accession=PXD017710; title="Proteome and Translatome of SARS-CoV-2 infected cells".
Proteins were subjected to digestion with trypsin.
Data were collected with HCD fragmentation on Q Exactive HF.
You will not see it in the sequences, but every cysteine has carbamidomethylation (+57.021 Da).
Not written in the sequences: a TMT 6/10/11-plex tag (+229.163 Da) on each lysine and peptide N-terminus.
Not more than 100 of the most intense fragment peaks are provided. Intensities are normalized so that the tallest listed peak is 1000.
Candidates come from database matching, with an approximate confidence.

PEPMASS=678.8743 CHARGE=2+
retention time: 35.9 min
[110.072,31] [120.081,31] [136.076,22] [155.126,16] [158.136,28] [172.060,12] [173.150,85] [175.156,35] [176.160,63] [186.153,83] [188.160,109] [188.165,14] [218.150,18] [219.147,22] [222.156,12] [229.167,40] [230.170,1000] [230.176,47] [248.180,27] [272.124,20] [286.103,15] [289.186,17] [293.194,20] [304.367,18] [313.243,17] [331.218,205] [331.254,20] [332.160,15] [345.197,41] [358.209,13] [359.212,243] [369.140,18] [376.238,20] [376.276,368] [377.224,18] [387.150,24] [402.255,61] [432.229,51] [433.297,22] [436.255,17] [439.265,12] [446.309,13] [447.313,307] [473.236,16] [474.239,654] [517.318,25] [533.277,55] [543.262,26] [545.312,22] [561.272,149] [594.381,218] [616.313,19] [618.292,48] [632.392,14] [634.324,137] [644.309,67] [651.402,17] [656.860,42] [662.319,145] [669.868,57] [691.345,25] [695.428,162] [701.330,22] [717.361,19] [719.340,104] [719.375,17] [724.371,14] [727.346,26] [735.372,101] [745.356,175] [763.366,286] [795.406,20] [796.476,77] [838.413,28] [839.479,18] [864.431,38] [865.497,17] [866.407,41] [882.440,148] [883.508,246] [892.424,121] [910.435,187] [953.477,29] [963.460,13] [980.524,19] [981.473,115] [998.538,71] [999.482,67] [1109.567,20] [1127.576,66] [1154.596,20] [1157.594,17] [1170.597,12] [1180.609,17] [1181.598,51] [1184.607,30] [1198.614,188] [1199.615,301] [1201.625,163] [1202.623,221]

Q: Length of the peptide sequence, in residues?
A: Peptide length = 8 residues.

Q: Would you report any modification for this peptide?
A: None to report.

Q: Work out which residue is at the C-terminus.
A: The residue is lysine (K).

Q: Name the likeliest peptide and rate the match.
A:
  EDSTTFAK - high, 99%

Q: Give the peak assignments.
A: 120.081 (Imm-F), 230.170 (whole tag), 331.218 (a1), 359.212 (b1), 376.276 (y1), 447.313 (y2), 474.239 (b2), 533.277 (a3), 543.262 (b3-H2O), 561.272 (b3), 594.381 (y3), 634.324 (a4), 644.309 (b4-H2O), 662.319 (b4), 669.868 (precursor-H2O^2+), 695.428 (y4), 735.372 (a5), 745.356 (b5-H2O), 763.366 (b5), 796.476 (y5), 865.497 (y6-H2O), 882.440 (a6), 883.508 (y6), 892.424 (b6-H2O), 910.435 (b6), 953.477 (a7), 963.460 (b7-H2O), 980.524 (y7-H2O), 981.473 (b7), 998.538 (y7)

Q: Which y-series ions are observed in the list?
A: y1, y2, y3, y4, y5, y6 and y7.

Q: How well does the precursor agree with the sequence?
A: m/z calculated: 678.8742. Resulting error: +0.2 ppm.

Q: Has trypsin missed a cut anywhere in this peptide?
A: No, none.

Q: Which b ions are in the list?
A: b1, b2, b3, b4, b5, b6 and b7.